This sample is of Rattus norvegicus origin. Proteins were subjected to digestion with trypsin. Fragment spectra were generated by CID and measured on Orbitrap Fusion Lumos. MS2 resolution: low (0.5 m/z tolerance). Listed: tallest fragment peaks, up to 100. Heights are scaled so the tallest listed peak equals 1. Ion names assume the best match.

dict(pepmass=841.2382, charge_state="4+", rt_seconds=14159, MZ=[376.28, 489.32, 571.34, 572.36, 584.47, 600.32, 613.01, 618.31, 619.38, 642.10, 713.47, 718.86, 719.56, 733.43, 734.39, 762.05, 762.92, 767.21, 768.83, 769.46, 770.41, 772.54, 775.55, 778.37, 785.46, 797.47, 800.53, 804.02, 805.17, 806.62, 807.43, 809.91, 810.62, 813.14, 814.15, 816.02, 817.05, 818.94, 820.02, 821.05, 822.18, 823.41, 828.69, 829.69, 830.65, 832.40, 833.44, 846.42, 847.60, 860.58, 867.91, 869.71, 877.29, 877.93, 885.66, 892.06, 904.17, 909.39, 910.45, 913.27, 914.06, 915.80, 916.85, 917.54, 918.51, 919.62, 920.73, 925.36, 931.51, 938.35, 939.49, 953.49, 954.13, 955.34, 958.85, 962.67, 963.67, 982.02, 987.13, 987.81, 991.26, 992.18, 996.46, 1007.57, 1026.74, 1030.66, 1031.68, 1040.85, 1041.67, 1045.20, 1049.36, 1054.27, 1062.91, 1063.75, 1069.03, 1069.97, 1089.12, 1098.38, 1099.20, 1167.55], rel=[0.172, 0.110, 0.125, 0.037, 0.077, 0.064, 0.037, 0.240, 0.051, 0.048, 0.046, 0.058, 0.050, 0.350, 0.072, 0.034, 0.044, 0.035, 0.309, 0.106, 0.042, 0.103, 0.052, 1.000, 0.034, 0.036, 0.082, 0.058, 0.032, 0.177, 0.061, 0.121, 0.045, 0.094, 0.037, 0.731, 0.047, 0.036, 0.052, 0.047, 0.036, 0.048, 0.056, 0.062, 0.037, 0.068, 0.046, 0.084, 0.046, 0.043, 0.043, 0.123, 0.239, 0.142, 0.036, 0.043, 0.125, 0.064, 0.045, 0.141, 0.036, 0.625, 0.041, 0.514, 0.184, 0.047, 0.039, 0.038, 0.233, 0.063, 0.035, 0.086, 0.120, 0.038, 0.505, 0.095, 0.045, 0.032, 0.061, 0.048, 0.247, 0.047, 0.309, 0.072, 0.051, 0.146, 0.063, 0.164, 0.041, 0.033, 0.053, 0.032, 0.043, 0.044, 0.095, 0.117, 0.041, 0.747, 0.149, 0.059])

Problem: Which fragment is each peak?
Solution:
ion	m/z
y1	376.28
y2	489.32
y3	618.31
y4	733.43
y5	846.42
y6	917.54
y7	1030.66
y12 2+	769.46
y18 2+	1069.97
y25 3+	931.51
b3	571.34
b5	713.47
b16 2+	913.27
b17 2+	962.67
b18 2+	991.26
b19 2+	1040.85
b20 2+	1098.38
b21 3+	778.37
b22 3+	816.02
b24 3+	877.29
b25 3+	915.80
b26 3+	958.85
b27 3+	996.46
b16-H2O 2+	904.17
b14 2+ or y13 2+	813.14
b15 2+ or y14 2+	869.71
b3 isotope	572.36
y3 isotope	619.38
y4 isotope	734.39
y5 isotope	847.60
y6 isotope	918.51
y7 isotope	1031.68

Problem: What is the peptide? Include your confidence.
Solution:
#1 (tmt)-LLDAAGANLRVISTLSVGVDHLALDEIK(tmt) 99%

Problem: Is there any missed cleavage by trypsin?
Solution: Missed sites: 1, after R10.